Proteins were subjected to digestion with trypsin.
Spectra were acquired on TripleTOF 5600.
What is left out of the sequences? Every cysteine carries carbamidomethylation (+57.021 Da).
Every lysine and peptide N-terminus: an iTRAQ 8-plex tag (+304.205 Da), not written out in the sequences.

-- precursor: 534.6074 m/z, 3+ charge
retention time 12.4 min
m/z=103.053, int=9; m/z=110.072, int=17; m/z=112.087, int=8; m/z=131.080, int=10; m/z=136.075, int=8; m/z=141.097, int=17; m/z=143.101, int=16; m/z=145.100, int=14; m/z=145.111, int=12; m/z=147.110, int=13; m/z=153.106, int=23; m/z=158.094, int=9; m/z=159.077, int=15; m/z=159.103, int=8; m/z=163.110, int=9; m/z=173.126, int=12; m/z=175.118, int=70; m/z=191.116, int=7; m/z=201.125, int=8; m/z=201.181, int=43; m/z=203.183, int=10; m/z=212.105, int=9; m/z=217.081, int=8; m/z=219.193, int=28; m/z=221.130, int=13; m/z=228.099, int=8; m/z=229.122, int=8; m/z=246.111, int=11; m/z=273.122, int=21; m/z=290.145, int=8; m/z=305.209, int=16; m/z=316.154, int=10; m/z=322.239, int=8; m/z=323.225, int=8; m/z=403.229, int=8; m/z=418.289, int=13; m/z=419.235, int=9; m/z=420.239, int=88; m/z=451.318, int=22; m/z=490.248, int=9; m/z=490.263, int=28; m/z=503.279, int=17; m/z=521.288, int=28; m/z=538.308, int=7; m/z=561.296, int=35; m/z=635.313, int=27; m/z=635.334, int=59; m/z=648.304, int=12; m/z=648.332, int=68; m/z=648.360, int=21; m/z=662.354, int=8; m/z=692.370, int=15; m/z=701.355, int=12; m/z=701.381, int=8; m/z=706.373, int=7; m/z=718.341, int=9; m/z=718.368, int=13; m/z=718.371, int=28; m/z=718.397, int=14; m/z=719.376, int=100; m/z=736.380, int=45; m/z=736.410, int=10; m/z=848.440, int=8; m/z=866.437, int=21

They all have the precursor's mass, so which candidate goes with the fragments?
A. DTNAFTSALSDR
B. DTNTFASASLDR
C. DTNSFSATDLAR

Final answer: B, DTNTFASASLDR. b and y ion matches: 9 for A, 12 for B and 4 for C.

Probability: 99%
Peaks accounted for:
y1 +R 175.118
y2 +D 290.145
y3 +L 403.229
y4 +S 490.263
y5 +A 561.296
y6 +S 648.332
y7 +A 719.376
y8 +F 866.437
b1 +D 420.239
b2 +T 521.288
b3 +N 635.334
b4 +T 736.380
y1-NH3 158.094
y2-NH3 273.122
y6-NH3++ 316.154
y7-H2O 701.355
y8-H2O 848.440
b2-H2O 503.279
b4-H2O 718.368
int(AS-CO) 131.080
int(AS) 159.077
int(SL-CO) 173.126
int(SL) 201.125
int(SAS-H2O) 228.099
int(SAS) 246.111
imm(R-NH3) 112.087